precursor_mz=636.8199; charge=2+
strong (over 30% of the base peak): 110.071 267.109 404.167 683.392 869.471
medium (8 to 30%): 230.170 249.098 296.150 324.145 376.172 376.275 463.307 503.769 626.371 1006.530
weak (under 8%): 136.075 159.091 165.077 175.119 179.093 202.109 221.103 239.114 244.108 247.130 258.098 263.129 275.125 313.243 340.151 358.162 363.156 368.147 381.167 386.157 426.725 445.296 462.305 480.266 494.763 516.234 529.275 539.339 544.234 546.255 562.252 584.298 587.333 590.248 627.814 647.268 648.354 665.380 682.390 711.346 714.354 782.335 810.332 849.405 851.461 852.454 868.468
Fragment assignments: 376.275 (y1); 463.307 (y2); 626.371 (y3); 683.392 (y4); 869.471 (y5); 1006.530 (y6); 503.769 (y6 2+); 267.109 (b2); 404.167 (b3); 590.248 (b4); 647.268 (b5); 810.332 (b6); 445.296 (y2-H2O); 665.380 (y4-H2O); 851.461 (y5-H2O); 426.725 (y5-NH3 2+); 494.763 (y6-H2O 2+); 249.098 (b2-H2O); 386.157 (b3-H2O); 239.114 (a2); 376.172 (a3); 562.252 (a4); 782.335 (a6); 627.814 (parent-H2O 2+); 244.108 (WG internal); 247.130 (HH-CO internal); 275.125 (HH internal); 296.150 (HW-CO internal); 324.145 (HW internal); 381.167 (HWG internal); 544.234 (HWGY internal); 110.071 (imm H); 136.075 (imm Y); 159.091 (imm W); 230.170 (tag ion)
Putative peptide: [Acetyl]-SHHWGYSK[TMT6plex], 99%
Calculated monoisotopic mass: 1271.6250 Da | Share of listed intensity explained: 92% | Backbone bonds with an ion: 6 of 7 | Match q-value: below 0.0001 | Observed mass: 1271.625 Da | Residues whose order the peaks leave open: S1-H2

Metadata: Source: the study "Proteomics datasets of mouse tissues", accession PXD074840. This one is from Mus musculus. Recorded for this sample: strain: C57BL/6N; sex: male and female mixed in TMT set. Peptides were generated by digestion with trypsin. The spectra come from Orbitrap Exploris 240, and fragmentation was by HCD.